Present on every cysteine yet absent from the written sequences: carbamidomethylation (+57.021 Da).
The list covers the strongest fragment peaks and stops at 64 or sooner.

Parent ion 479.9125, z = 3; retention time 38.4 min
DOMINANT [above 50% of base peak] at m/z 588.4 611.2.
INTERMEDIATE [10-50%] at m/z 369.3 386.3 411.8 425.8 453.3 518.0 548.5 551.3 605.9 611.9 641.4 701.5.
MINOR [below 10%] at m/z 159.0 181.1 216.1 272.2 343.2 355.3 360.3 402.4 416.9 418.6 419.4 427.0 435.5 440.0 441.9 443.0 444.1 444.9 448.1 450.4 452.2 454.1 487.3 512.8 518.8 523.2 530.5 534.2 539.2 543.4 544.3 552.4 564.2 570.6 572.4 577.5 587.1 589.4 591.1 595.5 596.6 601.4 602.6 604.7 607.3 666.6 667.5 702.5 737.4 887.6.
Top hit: [Formyl]-KADAHWITTPNR
Est. probability: 65%
Other contenders: K[Formyl]ADAHWITTPNR, 25%
Peak annotations for the leading candidate:
- y3+, 386.3
- y4+, 487.3
- y5+, 588.4
- y6+, 701.5
- y7+, 887.6
- y8++, 512.8
- y9++, 548.5
- y10++, 605.9
- y11++, 641.4
- b3+, 343.2
- b5+, 551.3
- b6+, 737.4
- b7++, 425.8
- y2-NH3+, 272.2
- b7-H2O++, 416.9
- b9-H2O++, 518.0
- b6++ or y3-NH3+, 369.3
- b5+ isotope, 552.4
- y5+ isotope, 589.4
- y6+ isotope, 702.5

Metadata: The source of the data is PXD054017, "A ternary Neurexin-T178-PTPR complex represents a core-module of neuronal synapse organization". Species in the dataset: Mus musculus and Rattus norvegicus. Experimental condition: material: brain membrane fraction; treatment: affinity purification with anti-GBRG2; method: Orbitrap Elite, CID top10. Digested with trypsin. Fragmentation = CID. Low-resolution MS/MS; allow 0.5 m/z on fragment masses.